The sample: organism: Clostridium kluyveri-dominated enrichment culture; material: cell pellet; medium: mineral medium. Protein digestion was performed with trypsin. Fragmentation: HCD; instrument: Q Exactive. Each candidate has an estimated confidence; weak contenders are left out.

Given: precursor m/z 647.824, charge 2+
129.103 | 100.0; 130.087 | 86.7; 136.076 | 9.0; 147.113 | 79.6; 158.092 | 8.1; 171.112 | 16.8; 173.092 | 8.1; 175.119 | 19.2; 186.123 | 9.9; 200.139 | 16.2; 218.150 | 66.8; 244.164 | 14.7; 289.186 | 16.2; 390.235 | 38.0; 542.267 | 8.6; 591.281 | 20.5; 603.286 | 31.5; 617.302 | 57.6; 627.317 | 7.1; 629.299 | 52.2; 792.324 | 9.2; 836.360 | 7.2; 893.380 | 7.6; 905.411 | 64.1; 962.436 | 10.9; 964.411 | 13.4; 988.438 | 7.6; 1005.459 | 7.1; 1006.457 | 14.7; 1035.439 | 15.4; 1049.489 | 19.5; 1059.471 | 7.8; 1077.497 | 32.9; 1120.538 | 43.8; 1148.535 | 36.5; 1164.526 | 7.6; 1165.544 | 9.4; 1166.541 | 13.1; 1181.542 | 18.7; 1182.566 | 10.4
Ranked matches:
  IGGQDRYDTAAK, 0.99
Mods: none; Monoisotopic mass: 1293.6313 Da; Share of listed intensity explained: 70%; Backbone bonds with an ion: 7 of 11; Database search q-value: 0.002
Marked peaks:
129.103 y(1)-H2O
130.087 y(1)-NH3
147.113 y(1)
218.150 y(2)
905.411 b(8)
1120.538 a(11)
390.235 y(4)
1148.535 b(11)
1077.497 b(10)
591.281 y(11)^2+
1049.489 y(9)-H2O
1181.542 y(11)
171.112 b(2)
289.186 y(3)
200.139 a(3)
1006.457 b(9)
136.076 Imm-Y
173.092 internal TA
1059.471 b(10)-H2O
1164.526 y(11)-NH3
988.438 b(9)-H2O
627.317 b(6)